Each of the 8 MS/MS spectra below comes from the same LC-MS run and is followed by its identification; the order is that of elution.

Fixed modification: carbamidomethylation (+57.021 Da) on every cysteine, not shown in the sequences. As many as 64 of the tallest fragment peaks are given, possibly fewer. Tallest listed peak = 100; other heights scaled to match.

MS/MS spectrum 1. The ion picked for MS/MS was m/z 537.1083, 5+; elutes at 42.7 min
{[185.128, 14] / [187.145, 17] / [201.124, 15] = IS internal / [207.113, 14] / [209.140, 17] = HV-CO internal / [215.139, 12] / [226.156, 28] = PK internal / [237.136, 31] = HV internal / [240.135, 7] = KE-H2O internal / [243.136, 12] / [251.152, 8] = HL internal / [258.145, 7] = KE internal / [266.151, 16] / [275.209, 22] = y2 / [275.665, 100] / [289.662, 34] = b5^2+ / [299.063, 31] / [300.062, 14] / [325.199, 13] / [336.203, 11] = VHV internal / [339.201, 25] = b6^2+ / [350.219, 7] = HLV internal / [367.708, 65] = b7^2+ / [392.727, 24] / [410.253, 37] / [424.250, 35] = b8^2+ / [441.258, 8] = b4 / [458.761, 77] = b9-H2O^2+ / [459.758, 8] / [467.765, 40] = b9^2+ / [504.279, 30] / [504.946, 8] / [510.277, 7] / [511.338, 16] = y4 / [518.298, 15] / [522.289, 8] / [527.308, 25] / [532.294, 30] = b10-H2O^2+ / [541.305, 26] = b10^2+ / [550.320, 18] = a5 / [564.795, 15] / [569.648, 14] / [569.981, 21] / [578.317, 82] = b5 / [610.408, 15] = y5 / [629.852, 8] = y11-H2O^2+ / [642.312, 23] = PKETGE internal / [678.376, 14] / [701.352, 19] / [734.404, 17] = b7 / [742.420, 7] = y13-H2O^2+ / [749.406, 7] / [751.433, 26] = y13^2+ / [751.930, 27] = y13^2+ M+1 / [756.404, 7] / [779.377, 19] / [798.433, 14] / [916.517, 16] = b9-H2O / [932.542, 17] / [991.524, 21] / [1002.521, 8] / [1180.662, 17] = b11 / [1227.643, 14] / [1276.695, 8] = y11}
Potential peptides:
* LRNGHVGISFVPKETGEHLVHVKK - 99%
PTMs: none | Monoisotopic mass: 2680.4925 Da | Error: +4.7 ppm | Source protein: Filamin-A (FLNA, P21333)

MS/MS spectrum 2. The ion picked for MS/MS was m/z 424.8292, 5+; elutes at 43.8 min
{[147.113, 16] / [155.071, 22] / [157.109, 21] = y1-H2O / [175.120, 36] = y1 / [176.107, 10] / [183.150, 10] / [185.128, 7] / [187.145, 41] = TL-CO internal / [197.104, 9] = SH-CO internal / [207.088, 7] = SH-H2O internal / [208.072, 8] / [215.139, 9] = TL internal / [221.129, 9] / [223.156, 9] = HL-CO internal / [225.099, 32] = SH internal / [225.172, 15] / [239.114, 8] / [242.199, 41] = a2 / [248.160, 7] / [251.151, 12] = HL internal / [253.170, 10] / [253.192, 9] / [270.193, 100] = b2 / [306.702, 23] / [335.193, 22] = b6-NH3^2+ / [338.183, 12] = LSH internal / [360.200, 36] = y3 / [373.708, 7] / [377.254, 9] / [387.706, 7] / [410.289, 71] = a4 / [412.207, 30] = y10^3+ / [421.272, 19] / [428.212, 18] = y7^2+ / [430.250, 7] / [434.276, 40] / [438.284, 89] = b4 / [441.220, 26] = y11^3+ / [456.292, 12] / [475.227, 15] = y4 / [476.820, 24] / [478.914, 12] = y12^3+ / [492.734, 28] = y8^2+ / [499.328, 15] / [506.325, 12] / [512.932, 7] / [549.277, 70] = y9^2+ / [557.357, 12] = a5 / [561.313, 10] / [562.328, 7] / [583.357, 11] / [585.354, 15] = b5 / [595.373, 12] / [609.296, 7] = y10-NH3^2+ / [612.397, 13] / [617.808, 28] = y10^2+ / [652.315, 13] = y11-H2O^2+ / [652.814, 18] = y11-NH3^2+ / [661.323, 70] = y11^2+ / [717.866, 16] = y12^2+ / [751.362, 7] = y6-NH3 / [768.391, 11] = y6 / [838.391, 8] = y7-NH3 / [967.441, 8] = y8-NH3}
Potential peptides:
* RLPAFTLSHLESHRDGQR - 99%
PTMs: none | Monoisotopic mass: 2119.1035 Da | Error: +2.9 ppm | Source protein: BOS complex subunit NCLN (NCLN, Q969V3)

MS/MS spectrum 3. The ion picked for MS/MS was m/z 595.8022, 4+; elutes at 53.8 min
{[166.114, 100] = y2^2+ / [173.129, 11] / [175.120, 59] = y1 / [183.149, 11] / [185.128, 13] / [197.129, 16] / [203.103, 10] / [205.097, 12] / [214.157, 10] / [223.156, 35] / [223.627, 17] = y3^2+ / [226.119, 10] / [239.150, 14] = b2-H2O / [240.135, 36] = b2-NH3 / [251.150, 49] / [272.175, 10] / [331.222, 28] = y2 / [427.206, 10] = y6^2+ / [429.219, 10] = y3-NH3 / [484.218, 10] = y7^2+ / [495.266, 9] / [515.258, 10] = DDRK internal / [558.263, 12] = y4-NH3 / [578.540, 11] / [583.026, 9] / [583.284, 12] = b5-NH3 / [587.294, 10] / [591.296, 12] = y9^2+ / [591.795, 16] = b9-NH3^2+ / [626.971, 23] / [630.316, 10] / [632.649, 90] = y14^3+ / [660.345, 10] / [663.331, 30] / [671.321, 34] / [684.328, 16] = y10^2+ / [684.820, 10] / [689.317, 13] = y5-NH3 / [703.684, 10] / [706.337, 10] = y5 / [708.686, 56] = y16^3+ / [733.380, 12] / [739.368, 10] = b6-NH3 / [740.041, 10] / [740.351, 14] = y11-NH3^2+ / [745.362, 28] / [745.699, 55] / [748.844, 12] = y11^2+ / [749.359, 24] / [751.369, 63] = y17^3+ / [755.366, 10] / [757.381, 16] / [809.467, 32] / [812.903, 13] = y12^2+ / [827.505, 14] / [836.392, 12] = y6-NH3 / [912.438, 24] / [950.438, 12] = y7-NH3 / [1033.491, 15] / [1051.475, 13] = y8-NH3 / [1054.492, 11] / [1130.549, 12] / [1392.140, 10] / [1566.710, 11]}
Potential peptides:
* KQIDDRKEWLTNFMEDRR - 99%
PTMs: none | Monoisotopic mass: 2379.1754 Da | Error: +1.8 ppm | Source protein: DNA topoisomerase 2-alpha (TOP2A, P11388)

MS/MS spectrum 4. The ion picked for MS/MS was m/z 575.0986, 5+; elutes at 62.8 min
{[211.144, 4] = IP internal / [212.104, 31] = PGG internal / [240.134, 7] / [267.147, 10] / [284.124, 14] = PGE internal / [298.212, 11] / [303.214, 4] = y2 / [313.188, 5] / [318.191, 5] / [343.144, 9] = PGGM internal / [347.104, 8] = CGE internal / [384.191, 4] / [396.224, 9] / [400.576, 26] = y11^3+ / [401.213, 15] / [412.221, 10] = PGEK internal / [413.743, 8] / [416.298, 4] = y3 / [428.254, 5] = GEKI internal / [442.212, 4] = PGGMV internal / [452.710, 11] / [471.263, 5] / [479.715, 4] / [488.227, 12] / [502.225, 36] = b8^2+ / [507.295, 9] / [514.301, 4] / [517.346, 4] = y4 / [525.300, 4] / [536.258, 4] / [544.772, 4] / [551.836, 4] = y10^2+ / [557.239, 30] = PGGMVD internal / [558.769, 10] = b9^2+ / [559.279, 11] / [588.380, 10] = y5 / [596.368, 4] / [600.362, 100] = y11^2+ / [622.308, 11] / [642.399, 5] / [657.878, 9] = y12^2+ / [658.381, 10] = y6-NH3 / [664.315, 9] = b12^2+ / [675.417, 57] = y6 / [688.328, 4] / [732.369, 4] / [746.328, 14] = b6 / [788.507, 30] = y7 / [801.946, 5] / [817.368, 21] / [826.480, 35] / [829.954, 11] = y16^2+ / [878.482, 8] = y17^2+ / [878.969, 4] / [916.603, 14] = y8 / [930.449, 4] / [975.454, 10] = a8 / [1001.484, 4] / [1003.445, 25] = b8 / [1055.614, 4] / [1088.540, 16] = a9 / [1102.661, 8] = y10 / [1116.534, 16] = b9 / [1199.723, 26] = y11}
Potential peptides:
* RKDCGEWAIPGGMVDPGEKISATLKR - 99%
PTMs: only the fixed ones | Monoisotopic mass: 2870.4531 Da | Error: +1.2 ppm | Source protein: ADP-ribose pyrophosphatase, mitochondrial (NUDT9, Q9BW91)

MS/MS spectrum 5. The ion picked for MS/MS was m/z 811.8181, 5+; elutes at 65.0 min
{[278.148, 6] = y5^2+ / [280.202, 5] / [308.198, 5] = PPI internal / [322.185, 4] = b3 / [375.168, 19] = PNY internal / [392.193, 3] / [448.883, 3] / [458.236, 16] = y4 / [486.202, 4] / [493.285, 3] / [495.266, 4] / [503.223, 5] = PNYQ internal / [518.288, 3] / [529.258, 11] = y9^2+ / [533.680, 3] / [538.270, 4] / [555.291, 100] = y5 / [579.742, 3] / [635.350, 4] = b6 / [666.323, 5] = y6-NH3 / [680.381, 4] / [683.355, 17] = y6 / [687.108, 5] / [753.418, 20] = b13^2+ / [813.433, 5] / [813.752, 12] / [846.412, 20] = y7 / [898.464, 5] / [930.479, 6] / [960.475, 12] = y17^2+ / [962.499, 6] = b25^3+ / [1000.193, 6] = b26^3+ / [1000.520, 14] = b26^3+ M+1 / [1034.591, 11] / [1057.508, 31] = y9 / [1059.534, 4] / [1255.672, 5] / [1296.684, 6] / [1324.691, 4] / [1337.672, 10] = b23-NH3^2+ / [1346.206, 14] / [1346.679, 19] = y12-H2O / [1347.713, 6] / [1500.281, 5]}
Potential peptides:
* LHAEAIKRDPNLFPFEKEGPHYTPPIPNYQPPEGR - 90%
PTMs: none | Monoisotopic mass: 4054.0490 Da | Error: +1.3 ppm | Source protein: Large ribosomal subunit protein mL40 (MRPL40, Q9NQ50)

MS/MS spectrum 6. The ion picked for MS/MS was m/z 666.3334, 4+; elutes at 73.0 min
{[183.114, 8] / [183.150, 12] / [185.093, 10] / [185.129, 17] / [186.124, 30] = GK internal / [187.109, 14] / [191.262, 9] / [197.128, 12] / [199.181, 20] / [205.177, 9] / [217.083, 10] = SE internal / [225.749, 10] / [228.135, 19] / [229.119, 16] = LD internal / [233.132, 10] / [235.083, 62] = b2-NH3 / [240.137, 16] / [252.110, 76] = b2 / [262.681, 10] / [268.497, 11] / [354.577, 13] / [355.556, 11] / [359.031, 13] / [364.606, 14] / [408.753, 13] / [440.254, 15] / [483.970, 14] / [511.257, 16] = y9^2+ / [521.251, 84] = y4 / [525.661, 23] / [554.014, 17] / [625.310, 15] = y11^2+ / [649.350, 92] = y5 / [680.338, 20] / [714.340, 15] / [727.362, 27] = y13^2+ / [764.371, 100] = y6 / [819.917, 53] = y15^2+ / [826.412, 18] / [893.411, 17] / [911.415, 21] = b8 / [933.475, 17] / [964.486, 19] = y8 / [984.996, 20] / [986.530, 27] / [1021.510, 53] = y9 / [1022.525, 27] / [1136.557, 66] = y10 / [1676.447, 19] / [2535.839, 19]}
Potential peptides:
* NHGTVWSEIGKGFLDGSLDKNMTR - 90%
PTMs: none | Monoisotopic mass: 2661.2969 Da | Error: +2.8 ppm | Source protein: Cytochrome P450 20A1 (CYP20A1, Q6UW02)

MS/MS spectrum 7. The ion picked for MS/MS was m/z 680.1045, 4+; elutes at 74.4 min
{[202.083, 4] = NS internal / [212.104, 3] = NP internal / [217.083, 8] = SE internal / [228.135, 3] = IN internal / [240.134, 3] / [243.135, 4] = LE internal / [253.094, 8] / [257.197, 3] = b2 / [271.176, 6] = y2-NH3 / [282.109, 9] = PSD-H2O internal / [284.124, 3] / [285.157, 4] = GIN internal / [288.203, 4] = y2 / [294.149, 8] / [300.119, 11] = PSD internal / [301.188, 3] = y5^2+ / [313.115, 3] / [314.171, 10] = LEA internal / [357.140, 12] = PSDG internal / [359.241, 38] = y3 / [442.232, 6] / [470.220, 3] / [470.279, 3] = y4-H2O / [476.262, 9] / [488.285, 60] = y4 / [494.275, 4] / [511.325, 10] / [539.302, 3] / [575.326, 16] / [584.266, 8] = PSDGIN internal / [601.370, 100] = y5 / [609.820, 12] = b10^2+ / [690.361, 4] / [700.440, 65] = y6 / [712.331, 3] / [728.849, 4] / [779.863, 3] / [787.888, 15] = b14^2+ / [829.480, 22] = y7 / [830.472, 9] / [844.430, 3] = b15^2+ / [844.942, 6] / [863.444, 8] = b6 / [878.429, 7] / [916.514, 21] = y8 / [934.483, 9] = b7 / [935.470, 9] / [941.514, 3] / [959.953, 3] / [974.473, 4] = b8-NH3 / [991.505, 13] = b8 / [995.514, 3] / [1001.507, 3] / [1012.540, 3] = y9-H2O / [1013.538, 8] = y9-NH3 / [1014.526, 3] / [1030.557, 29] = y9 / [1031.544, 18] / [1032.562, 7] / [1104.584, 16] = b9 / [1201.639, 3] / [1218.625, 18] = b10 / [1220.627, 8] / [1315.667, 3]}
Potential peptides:
* KKEQWYAGINPSDGINSEVLEAIR - 99%
PTMs: none | Monoisotopic mass: 2716.3820 Da | Error: +2.5 ppm | Source protein: Mitotic interactor and substrate of PLK1 (MISP, Q8IVT2)

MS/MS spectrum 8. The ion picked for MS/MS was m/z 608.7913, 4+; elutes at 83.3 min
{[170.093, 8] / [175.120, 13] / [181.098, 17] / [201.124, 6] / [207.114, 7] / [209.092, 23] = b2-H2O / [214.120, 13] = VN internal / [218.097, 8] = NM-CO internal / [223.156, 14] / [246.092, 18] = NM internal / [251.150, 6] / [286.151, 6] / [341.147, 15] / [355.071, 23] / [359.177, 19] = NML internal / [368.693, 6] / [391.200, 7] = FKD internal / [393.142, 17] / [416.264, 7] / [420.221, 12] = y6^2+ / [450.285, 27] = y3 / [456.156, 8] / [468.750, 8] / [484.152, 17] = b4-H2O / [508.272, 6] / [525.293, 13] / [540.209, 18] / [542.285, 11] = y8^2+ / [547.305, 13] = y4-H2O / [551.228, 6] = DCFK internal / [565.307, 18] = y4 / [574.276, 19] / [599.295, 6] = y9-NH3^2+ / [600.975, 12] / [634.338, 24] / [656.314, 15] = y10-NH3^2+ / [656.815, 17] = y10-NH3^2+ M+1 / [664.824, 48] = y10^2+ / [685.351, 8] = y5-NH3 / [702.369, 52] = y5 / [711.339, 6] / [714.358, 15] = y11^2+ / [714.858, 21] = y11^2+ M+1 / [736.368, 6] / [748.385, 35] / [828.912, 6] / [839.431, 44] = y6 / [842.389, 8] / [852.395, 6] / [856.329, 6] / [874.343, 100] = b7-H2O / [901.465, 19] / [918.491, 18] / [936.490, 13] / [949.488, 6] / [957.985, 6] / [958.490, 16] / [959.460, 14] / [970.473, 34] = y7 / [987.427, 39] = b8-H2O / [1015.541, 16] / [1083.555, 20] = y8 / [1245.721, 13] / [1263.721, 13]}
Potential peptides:
* EPDCFKDIVNMLMHHDRFK - 90%
PTMs: only the fixed ones | Monoisotopic mass: 2431.1235 Da | Error: +5.2 ppm | Source protein: Glycogen phosphorylase, brain form (PYGB, P11216)

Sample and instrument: The sample was prepared from Homo sapiens. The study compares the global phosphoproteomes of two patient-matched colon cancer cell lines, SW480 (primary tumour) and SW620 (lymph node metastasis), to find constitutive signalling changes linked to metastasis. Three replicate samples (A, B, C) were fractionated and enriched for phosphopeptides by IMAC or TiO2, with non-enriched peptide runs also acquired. Conditions of this sample: material: cultured colon cancer cells; method: Q Exactive LC-MS/MS. The proteins had been digested by trypsin. MS2 fragmentation method: HCD.